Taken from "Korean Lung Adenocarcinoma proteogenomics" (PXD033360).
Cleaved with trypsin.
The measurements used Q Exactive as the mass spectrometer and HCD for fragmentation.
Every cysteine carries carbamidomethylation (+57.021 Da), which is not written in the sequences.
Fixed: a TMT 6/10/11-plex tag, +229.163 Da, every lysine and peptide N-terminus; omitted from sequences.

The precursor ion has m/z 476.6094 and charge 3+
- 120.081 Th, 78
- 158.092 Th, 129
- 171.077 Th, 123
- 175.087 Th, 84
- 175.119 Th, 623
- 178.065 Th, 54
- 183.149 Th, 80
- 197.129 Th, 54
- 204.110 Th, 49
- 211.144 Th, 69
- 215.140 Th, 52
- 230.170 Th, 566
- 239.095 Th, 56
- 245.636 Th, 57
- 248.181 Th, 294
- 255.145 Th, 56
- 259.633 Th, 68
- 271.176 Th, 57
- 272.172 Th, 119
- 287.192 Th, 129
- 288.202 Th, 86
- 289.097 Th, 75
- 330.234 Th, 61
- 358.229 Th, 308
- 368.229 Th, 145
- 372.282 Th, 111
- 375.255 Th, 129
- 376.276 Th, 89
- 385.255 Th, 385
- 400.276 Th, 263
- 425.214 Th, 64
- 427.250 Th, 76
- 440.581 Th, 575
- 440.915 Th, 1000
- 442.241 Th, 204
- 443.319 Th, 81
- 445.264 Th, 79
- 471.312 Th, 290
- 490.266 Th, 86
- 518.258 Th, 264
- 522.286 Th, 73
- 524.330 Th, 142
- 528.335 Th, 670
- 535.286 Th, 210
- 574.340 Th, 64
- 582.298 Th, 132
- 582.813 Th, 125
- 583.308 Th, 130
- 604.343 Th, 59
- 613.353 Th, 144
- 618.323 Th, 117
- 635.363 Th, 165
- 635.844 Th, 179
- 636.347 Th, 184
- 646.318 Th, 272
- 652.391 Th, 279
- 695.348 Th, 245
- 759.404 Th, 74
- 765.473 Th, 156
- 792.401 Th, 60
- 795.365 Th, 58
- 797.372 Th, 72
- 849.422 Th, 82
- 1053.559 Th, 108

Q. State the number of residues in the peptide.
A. Length: 9 residues.

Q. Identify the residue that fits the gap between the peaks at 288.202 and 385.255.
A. Peak-to-peak difference 97.053; matches proline (P), residue mass 97.053.

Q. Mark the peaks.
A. 175.12 y1+ | 288.20 y2+ | 385.26 y3+ | 358.23 b1+ | 518.26 b2+ | 646.32 b3+ | 759.40 b4+ | 522.29 b6++ | 158.09 y1-NH3+ | 271.18 y2-NH3+ | 368.23 y3-NH3+ | 524.33 y4-NH3+ | 652.39 y5-NH3+ | 765.47 y6-NH3+ | 1053.56 y8-NH3+ | 330.23 a1+ | 490.27 a2+ | 618.32 a3+ | 230.17 intact tag

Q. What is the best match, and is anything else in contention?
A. QCQLQRPLR - very high

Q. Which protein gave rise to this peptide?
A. Endosialin (CD248, Q9HCU0), residues 93 to 101.

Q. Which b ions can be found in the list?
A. b1, b2, b3, b4 and b6.

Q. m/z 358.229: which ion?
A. Peak at m/z 358.229, assigned b1+: the first residue (Q), charge 1+.

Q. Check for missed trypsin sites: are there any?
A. No.